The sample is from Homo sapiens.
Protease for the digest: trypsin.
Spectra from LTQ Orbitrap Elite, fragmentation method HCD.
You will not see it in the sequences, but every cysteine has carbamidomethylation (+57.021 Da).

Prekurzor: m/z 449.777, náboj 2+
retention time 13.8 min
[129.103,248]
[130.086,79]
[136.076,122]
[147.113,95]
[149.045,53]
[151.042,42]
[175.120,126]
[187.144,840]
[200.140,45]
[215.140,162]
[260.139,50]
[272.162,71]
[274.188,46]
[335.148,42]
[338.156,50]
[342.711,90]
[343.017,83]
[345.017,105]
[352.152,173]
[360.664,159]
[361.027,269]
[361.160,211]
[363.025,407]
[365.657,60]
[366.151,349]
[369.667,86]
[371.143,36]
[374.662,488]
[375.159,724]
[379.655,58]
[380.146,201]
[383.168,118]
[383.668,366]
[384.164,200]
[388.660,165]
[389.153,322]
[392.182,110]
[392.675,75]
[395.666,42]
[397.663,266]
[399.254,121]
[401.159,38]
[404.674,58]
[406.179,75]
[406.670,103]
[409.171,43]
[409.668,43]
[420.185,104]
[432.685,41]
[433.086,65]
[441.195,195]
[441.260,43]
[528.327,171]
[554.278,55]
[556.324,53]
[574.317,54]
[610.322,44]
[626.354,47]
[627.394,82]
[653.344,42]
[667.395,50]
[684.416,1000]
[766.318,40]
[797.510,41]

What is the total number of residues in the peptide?
8 residues long.

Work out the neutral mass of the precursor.
897.539 Da, obtained as 2 × (m/z − 1.00728).

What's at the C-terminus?
Lysine, written K.

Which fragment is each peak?
147.113 y1 +K, 528.327 y4 +QRP, 627.394 y5 +V, 684.416 y6 +G, 342.711 y6^2, 399.254 y7^2 +L, 215.140 b2 +TL, 272.162 b3 +G, 129.103 y1-H2O, 130.086 y1-NH3, 667.395 y6-NH3, 187.144 a2, 441.260 p-NH3^2

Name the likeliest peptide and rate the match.
TLGVQRPK [99%]

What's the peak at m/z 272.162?
The ion at m/z 272.162 is b3, corresponding to the first 3 residues (TLG), charge 1+.

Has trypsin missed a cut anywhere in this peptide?
Zero missed sites.

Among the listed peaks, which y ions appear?
y1, y4, y5, y6 and y7.

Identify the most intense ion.
m/z 684.416 is assigned as y6, that is, the last 6 residues (GVQRPK), charge 1+.